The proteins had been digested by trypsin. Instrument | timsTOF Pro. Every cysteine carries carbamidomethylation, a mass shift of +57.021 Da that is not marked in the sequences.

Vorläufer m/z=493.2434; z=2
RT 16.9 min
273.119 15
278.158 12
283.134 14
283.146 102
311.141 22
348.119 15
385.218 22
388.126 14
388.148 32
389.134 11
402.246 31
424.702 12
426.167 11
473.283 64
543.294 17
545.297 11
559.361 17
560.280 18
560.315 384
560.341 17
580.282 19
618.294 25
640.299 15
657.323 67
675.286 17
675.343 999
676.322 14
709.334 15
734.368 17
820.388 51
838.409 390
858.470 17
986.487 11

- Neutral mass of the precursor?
  From (m/z − 1.00728) × 2 we get 984.472 Da.

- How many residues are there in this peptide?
  8 residues.

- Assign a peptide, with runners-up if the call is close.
  #1 FYDSANIR 0.99

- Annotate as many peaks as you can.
  int SAN 273.119
a2 283.146
b2 311.141
y3-NH3 385.218
int DSAN 388.148
y3 402.246
b3 426.167
y4 473.283
y5-NH3 543.294
y5 560.315
y6 675.343
y7-H2O 820.388
y7 838.409

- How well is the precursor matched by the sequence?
  Taking 493.2405 as the calculated m/z, the error equals +5.8 ppm.

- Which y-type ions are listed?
  y3, y4, y5, y6 and y7.